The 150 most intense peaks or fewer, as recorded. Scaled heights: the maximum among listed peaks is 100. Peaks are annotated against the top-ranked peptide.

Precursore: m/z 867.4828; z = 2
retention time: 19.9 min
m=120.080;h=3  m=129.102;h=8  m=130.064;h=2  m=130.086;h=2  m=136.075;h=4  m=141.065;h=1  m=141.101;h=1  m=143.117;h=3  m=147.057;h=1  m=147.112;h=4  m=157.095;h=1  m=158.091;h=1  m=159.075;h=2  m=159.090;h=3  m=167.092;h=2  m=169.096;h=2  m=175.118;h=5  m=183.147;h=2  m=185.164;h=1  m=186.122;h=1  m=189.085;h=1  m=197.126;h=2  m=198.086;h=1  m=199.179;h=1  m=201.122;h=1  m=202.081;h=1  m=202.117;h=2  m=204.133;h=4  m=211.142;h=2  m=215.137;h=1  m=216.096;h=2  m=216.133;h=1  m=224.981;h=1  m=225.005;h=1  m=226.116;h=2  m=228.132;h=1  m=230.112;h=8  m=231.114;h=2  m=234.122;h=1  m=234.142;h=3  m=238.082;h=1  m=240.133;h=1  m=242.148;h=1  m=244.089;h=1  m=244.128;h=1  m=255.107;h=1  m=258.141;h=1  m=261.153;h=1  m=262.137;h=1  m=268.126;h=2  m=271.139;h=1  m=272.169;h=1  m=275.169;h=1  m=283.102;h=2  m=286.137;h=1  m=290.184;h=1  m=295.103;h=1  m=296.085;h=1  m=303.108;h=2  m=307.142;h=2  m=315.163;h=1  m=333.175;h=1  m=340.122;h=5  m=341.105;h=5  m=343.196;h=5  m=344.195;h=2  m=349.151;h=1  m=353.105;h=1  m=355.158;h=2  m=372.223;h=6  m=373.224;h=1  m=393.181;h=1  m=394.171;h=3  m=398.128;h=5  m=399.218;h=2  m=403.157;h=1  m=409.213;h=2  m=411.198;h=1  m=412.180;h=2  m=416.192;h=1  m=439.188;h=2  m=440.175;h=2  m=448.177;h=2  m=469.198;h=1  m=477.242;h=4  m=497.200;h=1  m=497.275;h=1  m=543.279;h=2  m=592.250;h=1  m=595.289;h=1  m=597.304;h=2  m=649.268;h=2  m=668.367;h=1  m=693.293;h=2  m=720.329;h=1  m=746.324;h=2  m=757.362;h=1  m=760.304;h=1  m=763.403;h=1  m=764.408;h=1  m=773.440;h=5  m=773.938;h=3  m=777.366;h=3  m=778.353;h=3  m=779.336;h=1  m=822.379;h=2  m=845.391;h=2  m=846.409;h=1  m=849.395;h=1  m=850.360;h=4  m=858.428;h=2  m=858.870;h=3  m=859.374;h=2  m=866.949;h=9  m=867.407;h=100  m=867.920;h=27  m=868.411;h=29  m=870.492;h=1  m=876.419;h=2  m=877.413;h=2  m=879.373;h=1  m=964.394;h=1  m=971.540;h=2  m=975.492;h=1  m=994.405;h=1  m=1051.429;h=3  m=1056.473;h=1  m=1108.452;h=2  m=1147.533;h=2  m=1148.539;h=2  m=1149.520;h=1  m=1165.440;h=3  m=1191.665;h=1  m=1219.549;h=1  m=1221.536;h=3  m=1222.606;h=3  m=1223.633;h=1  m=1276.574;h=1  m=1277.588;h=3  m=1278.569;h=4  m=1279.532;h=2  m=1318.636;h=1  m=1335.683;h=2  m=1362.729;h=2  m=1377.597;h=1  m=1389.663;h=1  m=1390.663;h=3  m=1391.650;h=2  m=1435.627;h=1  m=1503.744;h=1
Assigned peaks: 147.112 y1; 204.133 y2; 275.169 y3; 372.223 y4; 543.279 y6; 870.492 y9; 971.540 y10; 668.367 y13 2+; 773.440 y15 2+; 189.085 b2; 286.137 b3; 399.218 b4; 763.403 b7; 1191.665 b11; 1362.729 b13; 129.102 y1-H2O; 130.086 y1-NH3; 186.122 y2-H2O; 268.126 b3-H2O; 258.141 a3; 373.224 y4 13C; 773.938 y15 2+ 13C
Best candidate: TSPILGH[Carbamidomethyl]TTLLGNPAGK
Conf.: 40%
Runners-up: -
Observed mass: 1732.951 Da

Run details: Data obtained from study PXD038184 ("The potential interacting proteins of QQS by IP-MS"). This one is from Arabidopsis thaliana. Recorded for this sample: material: anthers; time: flower stage 12-15; extract: immunoprecipitate. Protease used: trypsin. These are HCD spectra acquired on LTQ.